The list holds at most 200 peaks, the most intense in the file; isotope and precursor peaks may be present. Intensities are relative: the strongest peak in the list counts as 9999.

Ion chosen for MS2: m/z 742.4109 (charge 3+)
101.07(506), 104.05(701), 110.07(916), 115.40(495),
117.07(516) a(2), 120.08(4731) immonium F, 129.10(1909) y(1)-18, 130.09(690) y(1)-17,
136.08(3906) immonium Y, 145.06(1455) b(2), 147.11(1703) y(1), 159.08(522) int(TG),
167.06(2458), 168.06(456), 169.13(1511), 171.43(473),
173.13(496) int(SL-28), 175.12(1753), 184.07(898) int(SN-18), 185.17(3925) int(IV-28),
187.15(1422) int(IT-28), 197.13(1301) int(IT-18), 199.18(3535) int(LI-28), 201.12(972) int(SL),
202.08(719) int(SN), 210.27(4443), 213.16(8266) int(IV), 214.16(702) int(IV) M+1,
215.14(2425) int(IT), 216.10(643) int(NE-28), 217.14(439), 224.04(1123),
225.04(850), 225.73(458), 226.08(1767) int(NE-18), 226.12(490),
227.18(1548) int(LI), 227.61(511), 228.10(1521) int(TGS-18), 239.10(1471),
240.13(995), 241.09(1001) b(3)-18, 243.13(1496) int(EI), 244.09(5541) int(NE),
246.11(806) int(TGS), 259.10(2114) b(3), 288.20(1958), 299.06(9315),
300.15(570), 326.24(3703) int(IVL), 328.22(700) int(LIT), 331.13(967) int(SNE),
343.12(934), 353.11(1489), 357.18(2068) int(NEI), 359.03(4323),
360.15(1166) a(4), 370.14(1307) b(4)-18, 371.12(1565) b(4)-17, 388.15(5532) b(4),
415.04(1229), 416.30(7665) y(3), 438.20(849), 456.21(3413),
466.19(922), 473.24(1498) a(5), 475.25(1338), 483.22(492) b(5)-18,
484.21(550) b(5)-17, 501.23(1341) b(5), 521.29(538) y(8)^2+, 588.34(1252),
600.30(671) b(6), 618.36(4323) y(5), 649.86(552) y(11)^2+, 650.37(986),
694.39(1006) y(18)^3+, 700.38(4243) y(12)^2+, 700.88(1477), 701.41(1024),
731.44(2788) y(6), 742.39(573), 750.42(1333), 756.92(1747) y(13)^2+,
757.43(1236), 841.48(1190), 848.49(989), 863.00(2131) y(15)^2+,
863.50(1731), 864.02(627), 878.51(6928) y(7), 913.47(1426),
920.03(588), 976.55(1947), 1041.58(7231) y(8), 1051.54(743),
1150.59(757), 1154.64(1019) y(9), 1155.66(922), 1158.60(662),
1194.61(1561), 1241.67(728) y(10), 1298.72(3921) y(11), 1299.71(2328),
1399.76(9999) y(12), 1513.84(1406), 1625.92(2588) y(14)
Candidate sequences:
  GSNEIVLITGSLYFISDIRK	0.99
Chemical formula: C101H165N25O31 | Monoisotopic mass: 2224.2103 Da | Precursor error: +0.2 ppm | Source protein: Dihydrofolate synthase/folylpolyglutamate synthase (folC, Q05865) | Taxon: Bacillus subtilis | Neutral mass: 2224.211 Da

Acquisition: Organism: Bacillus subtilis subsp. subtilis str. 168. Proteins were digested with trypsin. MS/MS acquired on Q Exactive.